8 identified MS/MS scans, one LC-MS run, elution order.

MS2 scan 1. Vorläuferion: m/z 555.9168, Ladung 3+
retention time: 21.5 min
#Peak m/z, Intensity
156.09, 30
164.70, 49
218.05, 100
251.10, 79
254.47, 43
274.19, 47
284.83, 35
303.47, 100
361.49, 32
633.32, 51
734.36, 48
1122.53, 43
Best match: DYQHHNHTTEEVR - highly likely, 90%
Error: -0.3 ppm | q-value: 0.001 | From protein: Fragile X messenger ribonucleoprotein 1 homolog (Fmr1, Q9NFU0) | Stretches of unproven order: D1-H4, H5-H7, T9-E11, V12-R13
Explained peaks:
* 251.10 = a2
* 633.32 = y5
* 734.36 = y6
* 274.19 = y2
* 1122.53 = y9

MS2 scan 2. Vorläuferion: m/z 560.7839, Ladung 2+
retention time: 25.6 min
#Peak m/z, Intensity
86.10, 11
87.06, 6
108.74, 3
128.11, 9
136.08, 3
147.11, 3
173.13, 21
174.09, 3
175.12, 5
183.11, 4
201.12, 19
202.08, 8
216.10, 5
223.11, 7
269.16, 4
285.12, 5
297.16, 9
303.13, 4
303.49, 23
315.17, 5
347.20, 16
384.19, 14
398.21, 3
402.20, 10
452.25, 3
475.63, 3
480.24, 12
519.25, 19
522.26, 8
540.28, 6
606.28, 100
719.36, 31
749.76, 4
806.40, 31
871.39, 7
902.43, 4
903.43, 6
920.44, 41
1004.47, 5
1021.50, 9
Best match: VTNSISGDATR - almost certain, 99%
Error: +1.1 ppm | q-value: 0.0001 | From protein: Pyridoxal-dependent decarboxylase domain-containing protein 1 (Dmel\CG1486, Q9VRG8) | Stretches of unproven order: G7-D8, A9-T10
Explained peaks:
* 606.28 = y6
* 920.44 = y9
* 719.36 = y7
* 806.40 = y8
* 173.13 = a2
* 201.12 = b2
* 519.25 = y5
* 347.20 = y3
* 384.19 = b4-H2O
* 86.10 = Imm-L/I
* 402.20 = b4
* 297.16 = b3-H2O
* 1021.50 = y10
* 202.08 = int. NS
* 87.06 = Imm-N
* 903.43 = y9-NH3
* 315.17 = b3
* 285.12 = int. TNS-H2O
* 1004.47 = y10-NH3
* 216.10 = int. TN
* 175.12 = y1
* 902.43 = y9-H2O
* 303.13 = int. TNS
* 183.11 = b2-H2O
* 174.09 = int. NS-CO

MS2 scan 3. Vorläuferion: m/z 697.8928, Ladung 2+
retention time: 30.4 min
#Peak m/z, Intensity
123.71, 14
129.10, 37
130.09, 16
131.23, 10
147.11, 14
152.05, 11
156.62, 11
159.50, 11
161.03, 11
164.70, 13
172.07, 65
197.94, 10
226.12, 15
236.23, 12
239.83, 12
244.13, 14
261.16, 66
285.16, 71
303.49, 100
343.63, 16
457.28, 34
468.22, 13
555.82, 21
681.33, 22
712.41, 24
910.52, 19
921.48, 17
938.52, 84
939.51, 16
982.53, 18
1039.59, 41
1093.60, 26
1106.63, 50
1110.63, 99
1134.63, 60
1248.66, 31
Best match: NGLATVRPEPVNK - almost certain, 99%
Error: +2.4 ppm | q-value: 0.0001 | Stretches of unproven order: N1-G2, T5-R7, P8-E9, P10-V11
Explained peaks:
* 1110.63 = y10
* 285.16 = b3
* 261.16 = y2
* 172.07 = b2
* 1134.63 = b11
* 1106.63 = a11
* 1039.59 = y9
* 129.10 = y1-H2O
* 457.28 = y4
* 1248.66 = b12
* 1093.60 = y10-NH3
* 712.41 = b7
* 555.82 = y10²⁺
* 921.48 = b9-NH3
* 130.09 = y1-NH3
* 147.11 = y1
* 244.13 = y2-NH3

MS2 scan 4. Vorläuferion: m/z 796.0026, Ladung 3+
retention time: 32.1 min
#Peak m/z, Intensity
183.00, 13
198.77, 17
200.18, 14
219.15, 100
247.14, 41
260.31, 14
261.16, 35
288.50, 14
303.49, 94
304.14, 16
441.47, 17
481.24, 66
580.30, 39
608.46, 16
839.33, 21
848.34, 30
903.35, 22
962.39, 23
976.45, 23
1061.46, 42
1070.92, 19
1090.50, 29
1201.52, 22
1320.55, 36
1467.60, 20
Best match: VFSETQNNM(+15.99)EENDDHVGYGGK - highly likely, 90%
Error: +1.9 ppm | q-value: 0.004 | From protein: Calpain-A (CalpA, Q11002) | Stretches of unproven order: V1-F2, S3-E4, T5-E11, N12-H15, G17-Y18, G19-K21
Explained peaks:
* 219.15 = a2
* 481.24 = y5
* 1061.46 = y10
* 247.14 = b2
* 580.30 = y6
* 261.16 = y3
* 962.39 = y17²⁺
* 903.35 = y16-NH3²⁺
* 839.33 = y15-NH3²⁺

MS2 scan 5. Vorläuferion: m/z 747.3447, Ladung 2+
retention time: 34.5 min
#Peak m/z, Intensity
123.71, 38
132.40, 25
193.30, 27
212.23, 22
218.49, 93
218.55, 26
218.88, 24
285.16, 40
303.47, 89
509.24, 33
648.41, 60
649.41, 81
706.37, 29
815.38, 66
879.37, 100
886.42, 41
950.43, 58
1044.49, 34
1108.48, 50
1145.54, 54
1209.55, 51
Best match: QGVTSAAGAGGM(+15.99)EWR - highly likely, 90%
Error: +1.3 ppm | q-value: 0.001 | From protein: Protein ROP (Rop, Q07327) | Stretches of unproven order: Q1-V3, S5-A6, G8-R15
Explained peaks:
* 879.37 = y8
* 815.38 = y8-CH4SO
* 950.43 = y9
* 1209.55 = y12
* 1108.48 = y11
* 886.42 = y9-CH4SO
* 285.16 = b3
* 1044.49 = y11-CH4SO

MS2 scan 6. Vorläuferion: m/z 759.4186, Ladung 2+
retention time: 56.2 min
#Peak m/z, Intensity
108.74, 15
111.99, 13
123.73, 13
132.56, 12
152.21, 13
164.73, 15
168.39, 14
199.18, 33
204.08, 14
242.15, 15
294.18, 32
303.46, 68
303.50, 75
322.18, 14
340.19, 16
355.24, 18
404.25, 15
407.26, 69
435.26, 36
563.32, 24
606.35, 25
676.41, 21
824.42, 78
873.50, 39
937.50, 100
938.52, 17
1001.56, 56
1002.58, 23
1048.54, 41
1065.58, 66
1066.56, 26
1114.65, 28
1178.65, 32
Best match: EPLIQIAM(+15.99)TTLGSK - highly likely, 90%
Error: +3.7 ppm | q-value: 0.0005 | Stretches of unproven order: E1-L3, A7-M8, L11-K14
Explained peaks:
* 937.50 = y9
* 824.42 = y8
* 1065.58 = y10
* 1001.56 = y10-CH4SO
* 1048.54 = y10-NH3
* 873.50 = y9-CH4SO
* 435.26 = b4-H2O
* 1178.65 = y11
* 1114.65 = y11-CH4SO
* 606.35 = y6
* 563.32 = b5-H2O
* 676.41 = b6-H2O
* 355.24 = int. LIQ
* 340.19 = b3
* 404.25 = y4
* 242.15 = int. IQ
* 322.18 = b3-H2O

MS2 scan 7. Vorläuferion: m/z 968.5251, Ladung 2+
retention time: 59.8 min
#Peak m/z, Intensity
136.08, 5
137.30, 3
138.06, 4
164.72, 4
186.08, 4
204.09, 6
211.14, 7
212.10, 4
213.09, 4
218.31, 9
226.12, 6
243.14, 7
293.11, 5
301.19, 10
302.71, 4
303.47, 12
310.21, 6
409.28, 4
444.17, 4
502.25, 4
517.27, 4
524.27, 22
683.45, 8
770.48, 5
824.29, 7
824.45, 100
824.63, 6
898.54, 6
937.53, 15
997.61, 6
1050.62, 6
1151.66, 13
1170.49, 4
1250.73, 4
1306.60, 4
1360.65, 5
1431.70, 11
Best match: LEVNDDVTLLPPLTDPGK - highly likely, 90%
Error: +8.0 ppm | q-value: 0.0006 | From protein: GH23390p (Dmel\CG6028, Q95SI7) | Stretches of unproven order: L1-E2, V3-D6, P11-L13, T14-D15, P16-K18
Explained peaks:
* 824.45 = y8
* 524.27 = int. PPLTD
* 937.53 = y9
* 1151.66 = y11
* 301.19 = y3
* 211.14 = int. LP
* 243.14 = b2
* 1050.62 = y10
* 517.27 = y5
* 1250.73 = y12
* 444.17 = int. VNDD
* 213.09 = int. DP

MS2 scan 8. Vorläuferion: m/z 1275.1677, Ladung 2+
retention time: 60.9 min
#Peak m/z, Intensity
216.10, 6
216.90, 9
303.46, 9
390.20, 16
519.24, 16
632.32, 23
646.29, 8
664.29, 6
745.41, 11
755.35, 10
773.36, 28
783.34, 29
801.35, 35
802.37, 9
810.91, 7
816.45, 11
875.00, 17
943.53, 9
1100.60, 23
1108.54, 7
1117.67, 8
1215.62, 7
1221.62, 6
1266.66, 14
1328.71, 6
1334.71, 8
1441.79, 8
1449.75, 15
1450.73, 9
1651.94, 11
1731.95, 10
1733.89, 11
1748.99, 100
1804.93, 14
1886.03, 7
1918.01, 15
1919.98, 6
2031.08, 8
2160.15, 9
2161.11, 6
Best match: TNFEATHPPILIDNGLAILENEK - almost certain, 99%
Error: +1.4 ppm | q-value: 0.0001 | From protein: Chloride intracellular channel Clic (Clic, Q9VY78) | Stretches of unproven order: T1-N2, F3-T6, P9-I10, N14-G15, N21-K23
Explained peaks:
* 1748.99 = y16
* 801.35 = b7
* 783.34 = b7-H2O
* 773.36 = a7
* 632.32 = y5
* 1100.60 = y10
* 875.00 = y16²⁺
* 390.20 = y3
* 519.24 = y4
* 1449.75 = b13
* 1918.01 = b18
* 1266.66 = parent-NH3²⁺
* 1804.93 = b17
* 745.41 = y6
* 1651.94 = y15
* 1733.89 = b16
* 816.45 = y7
* 1731.95 = y16-NH3
* 2160.15 = b20
* 943.53 = y17²⁺
* 2031.08 = b19
* 1334.71 = b12
* 646.29 = b6-H2O
* 1441.79 = y13
* 810.91 = b15²⁺
* 1215.62 = y11
* 1108.54 = b10
* 1886.03 = y17
* 1221.62 = b11
* 664.29 = b6
* 1328.71 = y12
* 216.10 = b2

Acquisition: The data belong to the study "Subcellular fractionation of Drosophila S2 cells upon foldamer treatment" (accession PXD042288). Sample origin: Drosophila melanogaster. Protease for the digest: trypsin. The mass spectrometer used was Q Exactive HF, with HCD as the fragmentation method.